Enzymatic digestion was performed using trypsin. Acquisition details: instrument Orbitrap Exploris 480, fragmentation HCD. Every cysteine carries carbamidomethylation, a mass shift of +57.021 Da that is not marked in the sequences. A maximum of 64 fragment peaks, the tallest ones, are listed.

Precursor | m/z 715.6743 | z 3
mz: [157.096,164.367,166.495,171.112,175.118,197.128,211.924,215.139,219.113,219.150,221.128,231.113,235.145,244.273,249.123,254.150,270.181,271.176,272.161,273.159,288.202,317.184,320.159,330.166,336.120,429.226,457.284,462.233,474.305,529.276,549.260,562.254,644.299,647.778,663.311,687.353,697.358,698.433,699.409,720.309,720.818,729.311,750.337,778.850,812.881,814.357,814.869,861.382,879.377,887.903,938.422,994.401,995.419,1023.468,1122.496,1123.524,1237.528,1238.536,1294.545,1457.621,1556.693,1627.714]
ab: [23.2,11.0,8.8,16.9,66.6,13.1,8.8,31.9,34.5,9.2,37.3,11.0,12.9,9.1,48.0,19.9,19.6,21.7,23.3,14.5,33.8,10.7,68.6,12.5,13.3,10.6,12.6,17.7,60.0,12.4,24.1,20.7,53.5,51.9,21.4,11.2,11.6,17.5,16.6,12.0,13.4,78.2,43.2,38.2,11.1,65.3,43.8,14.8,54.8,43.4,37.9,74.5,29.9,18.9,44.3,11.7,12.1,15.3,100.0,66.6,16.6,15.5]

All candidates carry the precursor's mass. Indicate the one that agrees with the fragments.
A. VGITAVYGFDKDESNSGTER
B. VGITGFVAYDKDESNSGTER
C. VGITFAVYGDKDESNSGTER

Answer: C

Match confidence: confident
Identified fragments: [(157.096, "b2"), (171.112, "internal GI"), (175.118, "y1"), (197.128, "internal IT-H2O"), (215.139, "internal IT"), (219.113, "internal FA"), (221.128, "internal TF-CO"), (231.113, "internal TF-H2O"), (249.123, "internal TF"), (254.150, "internal GIT-H2O"), (270.181, "b3"), (272.161, "internal GIT"), (320.159, "internal TFA"), (336.120, "internal YGD"), (462.233, "y4"), (549.260, "y5"), (647.778, "y12^2"), (663.311, "y6"), (720.309, "y13-H2O^2"), (729.311, "y13^2"), (750.337, "y7"), (778.850, "y14^2"), (814.357, "y15^2"), (861.382, "y8-H2O"), (879.377, "y8"), (887.903, "y16^2"), (938.422, "y17^2"), (994.401, "y9"), (1023.468, "y19^2"), (1122.496, "y10"), (1237.528, "y11"), (1238.536, "y11+i"), (1294.545, "y12"), (1457.621, "y13"), (1556.693, "y14"), (1627.714, "y15")]